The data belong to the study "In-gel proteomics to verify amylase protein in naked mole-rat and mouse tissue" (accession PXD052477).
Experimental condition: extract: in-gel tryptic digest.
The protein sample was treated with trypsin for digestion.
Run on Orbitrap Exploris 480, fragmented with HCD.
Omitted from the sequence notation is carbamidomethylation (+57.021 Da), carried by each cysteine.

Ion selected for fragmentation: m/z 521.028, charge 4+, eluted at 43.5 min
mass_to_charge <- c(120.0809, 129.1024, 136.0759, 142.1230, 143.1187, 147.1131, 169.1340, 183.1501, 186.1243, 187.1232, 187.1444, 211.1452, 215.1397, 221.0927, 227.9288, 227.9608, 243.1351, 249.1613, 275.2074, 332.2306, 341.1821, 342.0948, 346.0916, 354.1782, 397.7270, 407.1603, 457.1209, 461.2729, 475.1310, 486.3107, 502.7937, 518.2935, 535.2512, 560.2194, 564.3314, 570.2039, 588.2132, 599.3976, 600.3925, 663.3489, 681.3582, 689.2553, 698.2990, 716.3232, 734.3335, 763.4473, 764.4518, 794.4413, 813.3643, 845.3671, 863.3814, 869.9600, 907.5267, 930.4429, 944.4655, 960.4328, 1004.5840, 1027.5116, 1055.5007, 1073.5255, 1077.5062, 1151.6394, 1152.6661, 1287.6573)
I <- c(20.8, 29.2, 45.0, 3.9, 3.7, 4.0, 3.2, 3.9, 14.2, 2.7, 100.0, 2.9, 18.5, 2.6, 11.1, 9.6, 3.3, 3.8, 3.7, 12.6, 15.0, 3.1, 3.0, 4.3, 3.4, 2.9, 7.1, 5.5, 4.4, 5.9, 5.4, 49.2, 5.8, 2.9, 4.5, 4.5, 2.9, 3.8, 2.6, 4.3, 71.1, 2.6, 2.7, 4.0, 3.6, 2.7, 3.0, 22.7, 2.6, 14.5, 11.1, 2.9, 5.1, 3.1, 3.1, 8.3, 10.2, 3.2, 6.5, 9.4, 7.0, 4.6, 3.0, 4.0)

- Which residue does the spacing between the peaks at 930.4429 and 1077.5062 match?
  The gap equals 147.0633 and corresponds to phenylalanine (F), which has a residue mass of 147.0684.

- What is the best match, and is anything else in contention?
  1) TIEDDDLKFPLIYGEGKK (99%)

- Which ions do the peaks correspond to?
  120.0809 = imm F, 129.1024 = y1-18, 136.0759 = imm Y, 147.1131 = y1, 183.1501 = PL-28 internal, 186.1243 = GK internal, 187.1444 = a2, 211.1452 = PL internal, 215.1397 = b2, 221.0927 = YG internal, 243.1351 = IE internal, 275.2074 = y2, 332.2306 = y3, 341.1821 = y6(2+), 346.0916 = DDD internal, 397.7270 = y7(2+), 407.1603 = YGEG internal, 461.2729 = y4, 475.1310 = EDDD internal, 486.3107 = LKFP internal, 502.7937 = y9(2+), 518.2935 = y5, 663.3489 = y6-18, 681.3582 = y6, 794.4413 = y7, 907.5267 = y8, 930.4429 = b8, 1004.5840 = y9, 1077.5062 = b9, 1151.6394 = y10, 1287.6573 = b11

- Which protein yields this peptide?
  Protein phosphatase 1H (Ppm1h, Q3UYC0, Mus musculus), residues 361 to 378 (other genes whose proteins hold it: 1).